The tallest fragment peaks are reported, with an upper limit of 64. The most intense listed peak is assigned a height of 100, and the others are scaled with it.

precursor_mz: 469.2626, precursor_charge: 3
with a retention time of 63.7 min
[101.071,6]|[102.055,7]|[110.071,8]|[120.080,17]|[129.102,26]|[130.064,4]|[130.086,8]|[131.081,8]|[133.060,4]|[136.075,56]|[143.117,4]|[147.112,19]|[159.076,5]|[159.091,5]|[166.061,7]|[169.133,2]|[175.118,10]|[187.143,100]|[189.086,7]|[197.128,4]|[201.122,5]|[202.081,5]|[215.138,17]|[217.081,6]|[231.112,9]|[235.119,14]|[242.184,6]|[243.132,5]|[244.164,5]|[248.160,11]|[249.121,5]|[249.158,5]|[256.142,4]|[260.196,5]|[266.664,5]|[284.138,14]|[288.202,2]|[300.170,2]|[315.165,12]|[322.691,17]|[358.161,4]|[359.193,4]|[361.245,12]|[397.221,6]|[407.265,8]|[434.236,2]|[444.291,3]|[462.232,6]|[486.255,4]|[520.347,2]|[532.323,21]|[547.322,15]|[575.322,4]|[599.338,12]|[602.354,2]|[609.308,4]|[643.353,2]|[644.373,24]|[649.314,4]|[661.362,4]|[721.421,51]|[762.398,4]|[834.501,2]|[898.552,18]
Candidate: IKIEDYPWLTK, 0.99
Molecular formula: C68H104N14O18
Share of listed intensity explained: 35%
Cleavages seen: 7 of 10
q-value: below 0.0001
Protein: Uncharacterized protein (A0A7M7TCT7)
Order not fixed by the main ion series: I1-K2, I3-D5
Marked peaks: 102.055 is imm(E), 129.102 is y(1)-H2O, 130.086 is y(1)-NH3, 136.075 is imm(Y), 147.112 is y(1), 159.091 is imm(W), 169.133 is b(3)-H2O 2+, 242.184 is b(2), 248.160 is y(2), 300.170 is b(5) 2+, 322.691 is y(5) 2+, 358.161 is internal-IED, 361.245 is y(3), 397.221 is internal-PWL, 486.255 is internal-KIED, 547.322 is y(4), 599.338 is b(5), 644.373 is y(5), 762.398 is b(6)
Probable second peptide in the scan: TLSNLFLK, charge 2, m/z 468.28; its peaks: 215.138 is b(2), 260.196 is y(2), 407.265 is y(3), 520.347 is y(4), 721.421 is y(6), 834.501 is y(7)

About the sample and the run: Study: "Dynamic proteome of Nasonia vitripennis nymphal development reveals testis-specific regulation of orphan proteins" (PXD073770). The origin of the sample is Nasonia vitripennis. Enzyme: trypsin. Instrument | Q Exactive HF.